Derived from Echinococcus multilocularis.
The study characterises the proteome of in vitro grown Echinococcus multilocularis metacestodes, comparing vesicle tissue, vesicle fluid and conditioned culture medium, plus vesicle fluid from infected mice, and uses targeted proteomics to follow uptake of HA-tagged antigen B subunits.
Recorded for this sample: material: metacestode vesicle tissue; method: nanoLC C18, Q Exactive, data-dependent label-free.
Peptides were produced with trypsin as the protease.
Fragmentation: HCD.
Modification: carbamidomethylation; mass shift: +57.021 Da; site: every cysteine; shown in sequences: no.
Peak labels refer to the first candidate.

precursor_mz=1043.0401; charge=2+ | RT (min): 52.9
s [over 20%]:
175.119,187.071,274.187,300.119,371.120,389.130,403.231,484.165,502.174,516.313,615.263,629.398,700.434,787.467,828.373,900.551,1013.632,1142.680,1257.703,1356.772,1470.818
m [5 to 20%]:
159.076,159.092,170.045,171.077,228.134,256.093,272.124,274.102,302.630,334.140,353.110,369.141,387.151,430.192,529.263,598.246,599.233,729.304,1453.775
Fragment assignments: 175.12 [y1 +R] | 274.19 [y2 +V] | 403.23 [y3 +E] | 516.31 [y4 +L] | 629.40 [y5 +L] | 700.43 [y6 +A] | 787.47 [y7 +S] | 900.55 [y8 +I] | 1013.63 [y9 +I] | 1142.68 [y10 +E] | 1257.70 [y11 +D] | 1356.77 [y12 +V] | 1470.82 [y13 +N] | 171.08 [b2 +(+42.01)-AG] | 300.12 [b3 +E] | 387.15 [b4 +S] | 502.17 [b5 +D] | 615.26 [b6 +L] | 729.30 [b7 +N] | 828.37 [b8 +V] | 369.14 [b4-H2O] | 484.17 [b5-H2O] | 272.12 [a3] | 159.08 [internal SA] | 187.07 [internal GE] | 228.13 [internal LN] | 256.09 [internal GES-H2O] | 274.10 [internal GES] | 389.13 [internal GESD] | 430.19 [internal SDLN]
Peptide: (+42.01)-AGESDLNVDEIISALLEVR 0.99
Theoretical neutral mass: 2084.0637 Da
Error: +0.9 ppm
Measured neutral mass: 2084.066 Da
Residues whose order the peaks leave open: A1-G2